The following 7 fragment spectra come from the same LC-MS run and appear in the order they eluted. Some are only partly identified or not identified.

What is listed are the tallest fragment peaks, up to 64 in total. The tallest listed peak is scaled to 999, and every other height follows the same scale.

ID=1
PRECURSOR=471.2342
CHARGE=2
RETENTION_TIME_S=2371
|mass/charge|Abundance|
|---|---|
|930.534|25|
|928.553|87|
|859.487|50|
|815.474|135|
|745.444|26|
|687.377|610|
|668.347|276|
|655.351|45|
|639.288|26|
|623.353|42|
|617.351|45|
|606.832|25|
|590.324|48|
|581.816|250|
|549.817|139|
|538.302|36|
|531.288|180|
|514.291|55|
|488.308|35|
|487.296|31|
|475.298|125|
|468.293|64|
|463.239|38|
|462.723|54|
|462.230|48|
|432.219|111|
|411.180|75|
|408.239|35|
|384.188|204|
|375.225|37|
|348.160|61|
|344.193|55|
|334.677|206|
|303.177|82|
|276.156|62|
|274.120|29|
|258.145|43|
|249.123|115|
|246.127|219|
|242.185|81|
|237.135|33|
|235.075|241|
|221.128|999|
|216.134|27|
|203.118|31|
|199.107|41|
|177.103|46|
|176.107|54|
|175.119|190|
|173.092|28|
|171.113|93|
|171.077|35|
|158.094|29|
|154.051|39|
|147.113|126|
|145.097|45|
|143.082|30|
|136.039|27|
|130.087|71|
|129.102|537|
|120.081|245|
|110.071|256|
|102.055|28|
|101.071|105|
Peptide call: C(cam)LHVEQR, probability 95%
Mods: carbamidomethylation on C1; Intensity explained: 26%; Observed mass: 940.454 Da
Assignments:
* 175.119 = y1
* 303.177 = y2
* 432.219 = y3
* 531.288 = y4
* 668.347 = y5
* 334.677 = y5++
* 274.120 = b2
* 411.180 = b3
* 639.288 = b5
* 158.094 = y1-NH3
* 246.127 = a2
* 462.230 = prec-H2O++
* 462.723 = prec-NH3++
* 101.071 = immonium Q
* 102.055 = immonium E
* 110.071 = immonium H

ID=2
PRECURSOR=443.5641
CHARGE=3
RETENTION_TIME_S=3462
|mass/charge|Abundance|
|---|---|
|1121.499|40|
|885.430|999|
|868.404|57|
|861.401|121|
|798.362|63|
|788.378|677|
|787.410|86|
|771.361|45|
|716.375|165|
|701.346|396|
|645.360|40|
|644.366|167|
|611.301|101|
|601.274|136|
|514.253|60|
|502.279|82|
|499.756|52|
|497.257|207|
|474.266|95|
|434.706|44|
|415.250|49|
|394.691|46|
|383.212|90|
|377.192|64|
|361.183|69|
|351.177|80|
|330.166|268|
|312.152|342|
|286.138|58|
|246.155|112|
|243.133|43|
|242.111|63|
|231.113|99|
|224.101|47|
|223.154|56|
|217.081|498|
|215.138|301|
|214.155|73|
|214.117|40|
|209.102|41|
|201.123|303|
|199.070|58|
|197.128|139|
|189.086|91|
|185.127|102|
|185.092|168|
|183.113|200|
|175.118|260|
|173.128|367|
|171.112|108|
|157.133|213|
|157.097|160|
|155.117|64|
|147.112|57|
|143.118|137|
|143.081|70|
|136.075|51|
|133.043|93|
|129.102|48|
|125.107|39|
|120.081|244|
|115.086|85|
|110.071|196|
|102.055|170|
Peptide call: LSEIPSGFNAHR as its M+1 isotope, probability 99%
Mods: none; Intensity explained: 68%; Observed mass: 1327.670 Da (M+1 peak)
Assignments:
* 175.118 = y1
* 383.212 = y3
* 497.257 = y4
* 701.346 = y6
* 351.177 = y6++
* 788.378 = y7
* 394.691 = y7++
* 885.430 = y8
* 499.756 = y9++
* 201.123 = b2
* 330.166 = b3
* 868.404 = y8-NH3
* 434.706 = y8-NH3++
* 183.113 = b2-H2O
* 312.152 = b3-H2O
* 173.128 = a2
* 157.097 = internal-PS-CO
* 185.092 = internal-PS
* 189.086 = internal-SE-CO
* 199.070 = internal-SE-H2O
* 209.102 = internal-AH
* 215.138 = internal-EI-CO
* 217.081 = internal-SE
* 224.101 = internal-PSG-H2O
* 242.111 = internal-PSG
* 243.133 = internal-EI
* 102.055 = immonium E
* 110.071 = immonium H
* 120.081 = immonium F

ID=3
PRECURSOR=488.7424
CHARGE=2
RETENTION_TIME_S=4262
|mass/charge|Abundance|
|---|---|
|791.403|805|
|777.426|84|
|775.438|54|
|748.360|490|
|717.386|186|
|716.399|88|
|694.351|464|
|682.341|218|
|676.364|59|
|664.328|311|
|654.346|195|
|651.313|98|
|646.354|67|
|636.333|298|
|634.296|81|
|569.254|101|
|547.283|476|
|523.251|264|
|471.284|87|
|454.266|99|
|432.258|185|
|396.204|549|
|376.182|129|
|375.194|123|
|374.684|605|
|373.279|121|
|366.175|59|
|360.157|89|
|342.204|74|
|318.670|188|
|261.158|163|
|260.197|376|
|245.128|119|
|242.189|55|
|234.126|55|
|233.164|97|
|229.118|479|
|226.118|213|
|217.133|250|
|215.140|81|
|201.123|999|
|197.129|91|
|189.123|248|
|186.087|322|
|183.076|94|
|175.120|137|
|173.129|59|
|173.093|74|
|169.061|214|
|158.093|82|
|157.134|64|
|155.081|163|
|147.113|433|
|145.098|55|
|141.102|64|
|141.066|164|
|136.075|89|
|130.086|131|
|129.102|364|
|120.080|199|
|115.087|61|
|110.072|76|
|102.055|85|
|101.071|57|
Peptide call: DLPQFN(deam)GGK, probability 95%
Mods: deamidation on N6; Intensity explained: 35%; Source protein: SH3b domain-containing protein (RL0155, Q1MN08); Observed mass: 975.470 Da
Assignments:
* 147.113 = y1
* 261.158 = y3
* 376.182 = y4
* 523.251 = y5
* 651.313 = y6
* 748.360 = y7
* 374.684 = y7++
* 229.118 = b2
* 129.102 = y1-H2O
* 130.086 = y1-NH3
* 366.175 = y7-NH3++
* 201.123 = a2
* 101.071 = immonium Q
* 120.080 = immonium F

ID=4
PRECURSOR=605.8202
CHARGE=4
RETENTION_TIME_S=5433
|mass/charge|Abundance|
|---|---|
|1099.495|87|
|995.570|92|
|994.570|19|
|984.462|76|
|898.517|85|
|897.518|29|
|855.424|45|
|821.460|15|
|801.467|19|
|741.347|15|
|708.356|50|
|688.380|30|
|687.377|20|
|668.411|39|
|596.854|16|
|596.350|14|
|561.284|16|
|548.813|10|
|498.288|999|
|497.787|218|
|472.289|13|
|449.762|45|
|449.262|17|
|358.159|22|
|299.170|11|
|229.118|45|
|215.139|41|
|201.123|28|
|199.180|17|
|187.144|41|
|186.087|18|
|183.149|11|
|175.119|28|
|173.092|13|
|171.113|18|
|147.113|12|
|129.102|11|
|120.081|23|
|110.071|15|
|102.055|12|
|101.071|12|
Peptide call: IGQLTQVHTFITDHC(cam)PVPSIR as its M+1 isotope, probability 75% or something else, probability 25%
Observed mass: 2419.252 Da (M+1 peak)
Assignments:
* 175.119 = y1
* 472.289 = y4
* 668.411 = y6
* 171.113 = b2
* 299.170 = b3
* 101.071 = immonium Q
* 110.071 = immonium H
* 120.081 = immonium F

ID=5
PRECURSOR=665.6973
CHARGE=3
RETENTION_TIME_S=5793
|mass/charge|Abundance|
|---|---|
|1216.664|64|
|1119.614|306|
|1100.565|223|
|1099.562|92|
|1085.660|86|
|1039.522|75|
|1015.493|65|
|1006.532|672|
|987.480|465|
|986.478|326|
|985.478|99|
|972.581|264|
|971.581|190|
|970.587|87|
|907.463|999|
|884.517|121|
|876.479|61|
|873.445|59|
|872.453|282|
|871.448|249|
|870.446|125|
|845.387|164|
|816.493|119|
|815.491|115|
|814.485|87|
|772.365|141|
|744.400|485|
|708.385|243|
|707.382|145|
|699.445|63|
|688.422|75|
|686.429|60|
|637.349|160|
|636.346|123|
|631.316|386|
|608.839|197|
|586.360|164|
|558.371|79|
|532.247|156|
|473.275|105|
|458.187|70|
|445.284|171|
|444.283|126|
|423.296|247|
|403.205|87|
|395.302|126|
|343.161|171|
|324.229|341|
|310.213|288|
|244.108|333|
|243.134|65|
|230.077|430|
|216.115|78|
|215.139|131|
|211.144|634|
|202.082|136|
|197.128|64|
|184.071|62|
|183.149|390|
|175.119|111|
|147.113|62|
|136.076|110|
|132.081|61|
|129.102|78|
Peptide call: no peptide assigned
Observed mass: 1994.070 Da

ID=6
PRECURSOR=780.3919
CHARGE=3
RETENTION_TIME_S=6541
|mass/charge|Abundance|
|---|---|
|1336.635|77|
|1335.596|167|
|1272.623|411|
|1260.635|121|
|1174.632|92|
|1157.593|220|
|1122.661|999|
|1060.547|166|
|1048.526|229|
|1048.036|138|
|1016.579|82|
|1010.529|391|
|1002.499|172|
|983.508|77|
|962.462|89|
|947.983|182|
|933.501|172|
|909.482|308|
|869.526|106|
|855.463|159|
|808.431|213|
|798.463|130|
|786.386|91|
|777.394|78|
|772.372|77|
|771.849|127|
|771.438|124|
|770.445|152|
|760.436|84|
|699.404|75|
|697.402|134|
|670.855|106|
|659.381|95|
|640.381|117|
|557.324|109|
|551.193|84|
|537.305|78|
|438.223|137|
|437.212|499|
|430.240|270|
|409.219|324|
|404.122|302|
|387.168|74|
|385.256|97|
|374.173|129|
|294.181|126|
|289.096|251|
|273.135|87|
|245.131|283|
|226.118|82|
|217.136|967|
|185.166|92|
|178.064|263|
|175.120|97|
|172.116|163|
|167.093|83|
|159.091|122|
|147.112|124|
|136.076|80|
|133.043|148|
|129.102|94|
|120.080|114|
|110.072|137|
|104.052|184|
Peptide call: MIEAPILHVN(deam)GDDPEAVVYGAK, probability 85% or something else, probability 15%
Mods: deamidation on N10; Intensity explained: 26%; Observed mass: 2338.154 Da
Assignments:
* 147.112 = y1
* 537.305 = y5
* 933.501 = y9
* 1048.526 = y10
* 1335.596 = y13
* 947.983 = y18++
* 983.508 = y19++
* 1048.036 = y20++
* 245.131 = b2
* 374.173 = b3
* 129.102 = y1-H2O
* 217.136 = a2
* 104.052 = immonium M
* 110.072 = immonium H
* 136.076 = immonium Y

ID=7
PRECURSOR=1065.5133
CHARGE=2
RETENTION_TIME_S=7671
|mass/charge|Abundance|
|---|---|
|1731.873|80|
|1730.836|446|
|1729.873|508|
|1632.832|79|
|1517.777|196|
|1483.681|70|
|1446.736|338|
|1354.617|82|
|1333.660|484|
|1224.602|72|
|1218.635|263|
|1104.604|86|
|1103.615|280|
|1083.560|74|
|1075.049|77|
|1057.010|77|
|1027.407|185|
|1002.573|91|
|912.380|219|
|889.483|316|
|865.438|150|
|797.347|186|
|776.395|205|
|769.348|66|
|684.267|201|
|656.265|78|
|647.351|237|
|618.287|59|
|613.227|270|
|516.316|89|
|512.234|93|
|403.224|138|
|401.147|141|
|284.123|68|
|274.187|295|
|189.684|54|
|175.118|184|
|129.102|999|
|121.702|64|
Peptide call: C(pyrocam)EKPDALDDTILEMIEVR, probability 70% or something else, probability 30%
Observed mass: 2129.012 Da
Assignments:
* 175.118 = y1
* 274.187 = y2
* 403.224 = y3
* 516.316 = y4
* 647.351 = y5
* 776.395 = y6
* 889.483 = y7
* 1002.573 = y8
* 1103.615 = y9
* 1218.635 = y10
* 1333.660 = y11
* 1446.736 = y12
* 1517.777 = y13
* 1632.832 = y14
* 1729.873 = y15
* 865.438 = y15++
* 401.147 = b3
* 613.227 = b5
* 684.267 = b6
* 797.347 = b7
* 912.380 = b8
* 1027.407 = b9
* 1354.617 = b12
* 1483.681 = b13
* 1057.010 = prec-NH3++
* 284.123 = internal-PDA
* 512.234 = internal-PDALD

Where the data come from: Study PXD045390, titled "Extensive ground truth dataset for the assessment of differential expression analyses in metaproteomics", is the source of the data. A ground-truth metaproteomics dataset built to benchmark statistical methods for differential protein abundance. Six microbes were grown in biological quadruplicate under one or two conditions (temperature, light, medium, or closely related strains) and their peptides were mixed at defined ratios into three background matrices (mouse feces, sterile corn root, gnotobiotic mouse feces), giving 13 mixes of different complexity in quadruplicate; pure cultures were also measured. Proteolysis: trypsin. Peptides were fragmented with HCD and the spectra were recorded on Orbitrap Exploris 480.